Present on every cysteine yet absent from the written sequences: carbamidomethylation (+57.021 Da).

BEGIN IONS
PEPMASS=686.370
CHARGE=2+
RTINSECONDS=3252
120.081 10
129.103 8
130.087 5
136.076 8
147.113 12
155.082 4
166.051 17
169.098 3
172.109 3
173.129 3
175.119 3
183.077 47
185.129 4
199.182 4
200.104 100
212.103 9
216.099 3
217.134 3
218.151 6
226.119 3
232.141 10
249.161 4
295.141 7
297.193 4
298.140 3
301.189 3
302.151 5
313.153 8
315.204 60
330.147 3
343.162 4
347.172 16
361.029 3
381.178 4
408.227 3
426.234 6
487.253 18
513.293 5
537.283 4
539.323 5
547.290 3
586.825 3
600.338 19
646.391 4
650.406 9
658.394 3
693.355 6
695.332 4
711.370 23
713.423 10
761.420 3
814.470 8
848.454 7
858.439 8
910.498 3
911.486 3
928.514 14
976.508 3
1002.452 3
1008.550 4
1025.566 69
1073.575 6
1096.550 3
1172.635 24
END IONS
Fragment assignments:
mz,ion
147.113,y1
218.151,y2
315.204,y3
487.253,y5
600.338,y6
713.423,y7
814.470,y8
928.514,y9
1025.566,y10
1172.635,y11
586.825,y11^2
200.104,b2
347.172,b3
129.103,y1-18
130.087,y1-17
297.193,y3-18
910.498,y9-18
911.486,y9-17
183.077,b2-17
330.147,b3-17
172.109,a2
169.098,int(PA)
212.103,int(PN)
216.099,int(NT)
295.141,int(PNT-18)
313.153,int(PNT)
426.234,int(PNTL)
539.323,int(PNTLL)
120.081,imm F
Candidate: AQFPNTLLGDPAK
Confidence: secure
Modifications: none
Theoretical neutral mass: 1370.7194 Da
Matched intensity: 72%
Cleavages seen: 10 of 12
Protein: Potassium voltage-gated channel subfamily A member 5 (KCNA5, P22460)
Location: 139-151
Species: Homo sapiens
Measured neutral mass: 1370.725 Da
Residues whose order the peaks leave open: A1-Q2, G9-D10

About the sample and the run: Sample species: Homo sapiens. Dissociation method: HCD.